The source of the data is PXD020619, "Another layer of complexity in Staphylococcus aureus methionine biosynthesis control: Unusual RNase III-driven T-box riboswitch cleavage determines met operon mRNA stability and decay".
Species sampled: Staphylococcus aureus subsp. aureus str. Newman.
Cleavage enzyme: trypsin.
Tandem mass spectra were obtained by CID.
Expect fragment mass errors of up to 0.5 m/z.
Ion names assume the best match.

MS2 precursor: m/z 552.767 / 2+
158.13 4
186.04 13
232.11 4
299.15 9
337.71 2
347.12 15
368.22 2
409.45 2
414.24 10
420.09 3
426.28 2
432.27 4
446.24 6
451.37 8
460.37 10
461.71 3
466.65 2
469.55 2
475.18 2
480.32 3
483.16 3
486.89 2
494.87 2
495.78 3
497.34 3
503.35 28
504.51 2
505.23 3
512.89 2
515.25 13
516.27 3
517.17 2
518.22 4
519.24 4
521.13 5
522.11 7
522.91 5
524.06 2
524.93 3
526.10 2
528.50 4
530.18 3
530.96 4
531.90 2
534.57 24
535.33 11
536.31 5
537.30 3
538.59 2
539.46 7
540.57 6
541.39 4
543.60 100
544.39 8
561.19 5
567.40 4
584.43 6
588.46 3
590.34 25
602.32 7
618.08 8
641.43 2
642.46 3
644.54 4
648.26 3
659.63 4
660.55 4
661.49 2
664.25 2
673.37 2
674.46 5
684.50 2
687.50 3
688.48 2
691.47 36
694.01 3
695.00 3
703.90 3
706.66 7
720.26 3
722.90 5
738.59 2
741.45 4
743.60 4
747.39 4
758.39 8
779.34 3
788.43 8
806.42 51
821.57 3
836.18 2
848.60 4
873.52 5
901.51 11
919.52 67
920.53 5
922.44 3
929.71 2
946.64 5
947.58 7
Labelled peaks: p-H2O(2+) at 543.60, y_9 at 919.52, y_8 at 806.42, y_7 at 691.47, y_5 at 503.35, y_6 at 590.34, y_3 at 347.12, b_2 at 186.04, b_5 at 515.25, y_9-H2O at 901.51, b_4 at 414.24, y_9(2+) at 460.37, b_3 at 299.15, y_9-H2O(2+) at 451.37, b_8 at 758.39, y_8-H2O at 788.43, b_6 at 602.32, y_4 at 446.24, y_9 iso1 at 920.53, b_9 at 873.52, y_2 at 232.11, b_5 iso1 at 516.27, b_5-H2O at 497.34, y_5 iso1 at 504.51, y_7-H2O at 673.37
Interpretation: [Carbamidomethyl]-GALDTSGVDGR
Reliability: fair